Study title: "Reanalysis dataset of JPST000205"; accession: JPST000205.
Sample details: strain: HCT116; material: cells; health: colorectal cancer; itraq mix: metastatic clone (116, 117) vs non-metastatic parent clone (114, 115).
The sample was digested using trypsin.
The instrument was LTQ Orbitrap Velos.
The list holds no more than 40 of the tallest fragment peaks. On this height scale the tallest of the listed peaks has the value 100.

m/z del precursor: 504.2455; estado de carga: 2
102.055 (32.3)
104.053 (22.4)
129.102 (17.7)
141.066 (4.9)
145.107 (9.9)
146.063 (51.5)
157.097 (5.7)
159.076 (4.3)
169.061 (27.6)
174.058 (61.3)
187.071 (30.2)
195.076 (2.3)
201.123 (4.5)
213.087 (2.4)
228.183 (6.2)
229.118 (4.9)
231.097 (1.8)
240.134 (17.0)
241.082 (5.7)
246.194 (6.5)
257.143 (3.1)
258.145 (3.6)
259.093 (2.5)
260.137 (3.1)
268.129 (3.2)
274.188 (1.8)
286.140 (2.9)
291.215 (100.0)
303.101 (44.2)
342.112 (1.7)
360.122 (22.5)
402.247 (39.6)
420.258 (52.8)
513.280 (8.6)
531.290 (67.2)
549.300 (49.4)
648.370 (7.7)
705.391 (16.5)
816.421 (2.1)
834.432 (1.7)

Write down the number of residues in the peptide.
7 residues in total.

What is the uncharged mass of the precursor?
1006.476 Da, calculated as (m/z − 1.00728) × 2.

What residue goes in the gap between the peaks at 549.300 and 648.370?
Gap 99.070: valine (V), residue mass 99.068.

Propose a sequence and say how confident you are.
{"[Acetyl]-MEGVEEK[iTRAQ4plex]": "99%"}

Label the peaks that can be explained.
y1 at 291.215 | y3-H2O at 531.290 | b1 at 174.058 | y2 at 420.258 | a1 at 146.063 | y3 at 549.300 | b2 at 303.101 | y2-H2O at 402.247 | Imm-E at 102.055 | int(EG) at 187.071 | int(EG-H2O) at 169.061 | b3 at 360.122 | Imm-M at 104.053 | int(GV-CO) at 129.102 | y5 at 705.391 | y4 at 648.370 | int(GV) at 157.097 | int(EE-H2O) at 241.082 | int(VE) at 229.118 | int(VE-CO) at 201.123 | int(EG-CO) at 159.076 | int(EGV-H2O) at 268.129 | int(EGV) at 286.140 | int(EE) at 259.093 | y6-H2O at 816.421 | y1-NH3 at 274.188 | int(EE-CO) at 231.097 | y6 at 834.432 | b3-H2O at 342.112

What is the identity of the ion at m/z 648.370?
The signal at m/z 648.370 corresponds to y4, namely the last 4 residues (VEEK), charge 1+.